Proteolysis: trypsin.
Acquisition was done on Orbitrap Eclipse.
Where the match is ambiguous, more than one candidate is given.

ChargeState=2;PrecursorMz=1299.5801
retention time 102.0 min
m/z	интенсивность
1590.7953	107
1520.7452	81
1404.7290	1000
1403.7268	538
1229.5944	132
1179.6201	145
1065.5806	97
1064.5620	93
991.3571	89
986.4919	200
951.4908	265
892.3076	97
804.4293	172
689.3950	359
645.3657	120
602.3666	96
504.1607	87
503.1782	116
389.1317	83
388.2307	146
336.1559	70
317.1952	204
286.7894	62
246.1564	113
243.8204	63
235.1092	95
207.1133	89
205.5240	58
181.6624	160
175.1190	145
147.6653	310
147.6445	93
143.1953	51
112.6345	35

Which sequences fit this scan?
{"YATDGDDDGVADPQNLFDSTLAAAR": "secure, 99%"}

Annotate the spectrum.
- y(1), 175.1190
- y(2), 246.1564
- y(3), 317.1952
- y(4), 388.2307
- y(6), 602.3666
- y(7), 689.3950
- y(8), 804.4293
- y(9), 951.4908
- y(13), 1403.7268
- b(2), 235.1092
- b(3), 336.1559
- b(9)-H2O, 892.3076
- b(10)-H2O, 991.3571
- a(2), 207.1133
- internal-TDGD, 389.1317

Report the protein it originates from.
Possible membrane protein (Rv1230c, O86313), residues 211 to 235.

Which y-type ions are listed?
y1, y2, y3, y4, y6, y7, y8, y9 and y13.

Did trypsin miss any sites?
There are none.